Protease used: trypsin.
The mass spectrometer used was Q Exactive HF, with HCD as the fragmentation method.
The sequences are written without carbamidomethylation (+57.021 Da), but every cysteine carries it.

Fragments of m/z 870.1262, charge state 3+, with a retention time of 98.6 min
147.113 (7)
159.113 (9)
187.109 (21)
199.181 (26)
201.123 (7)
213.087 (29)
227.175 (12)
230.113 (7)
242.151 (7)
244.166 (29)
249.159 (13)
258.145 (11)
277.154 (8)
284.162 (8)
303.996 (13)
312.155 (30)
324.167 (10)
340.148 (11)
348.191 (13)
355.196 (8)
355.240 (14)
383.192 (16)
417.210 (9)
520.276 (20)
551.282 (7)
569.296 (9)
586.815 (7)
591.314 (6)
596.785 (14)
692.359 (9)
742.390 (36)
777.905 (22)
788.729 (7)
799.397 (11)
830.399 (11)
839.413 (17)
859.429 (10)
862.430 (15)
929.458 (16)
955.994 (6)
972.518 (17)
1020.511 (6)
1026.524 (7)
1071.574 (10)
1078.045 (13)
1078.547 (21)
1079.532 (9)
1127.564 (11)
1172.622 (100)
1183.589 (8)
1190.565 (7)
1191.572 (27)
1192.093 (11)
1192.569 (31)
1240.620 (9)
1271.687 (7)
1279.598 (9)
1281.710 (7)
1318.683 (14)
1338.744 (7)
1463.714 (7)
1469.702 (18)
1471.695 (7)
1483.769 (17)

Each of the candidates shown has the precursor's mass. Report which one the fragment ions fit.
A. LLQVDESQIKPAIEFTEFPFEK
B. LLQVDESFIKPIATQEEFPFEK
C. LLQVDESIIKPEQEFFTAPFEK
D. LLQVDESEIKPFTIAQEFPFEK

It's C: LLQVDESIIKPEQEFFTAPFEK.

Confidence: 99%
Assignments: 147.11 y1; 199.18 a2; 227.18 b2; 258.15 y2-H2O; 355.20 internal KPE; 417.21 internal FTAP; 520.28 y4; 591.31 y5; 692.36 y6; 799.40 y13++; 955.99 y16++; 1020.51 y17++; 1078.05 y18++; 1078.55 y18++ isotope; 1127.56 y19++; 1469.70 y12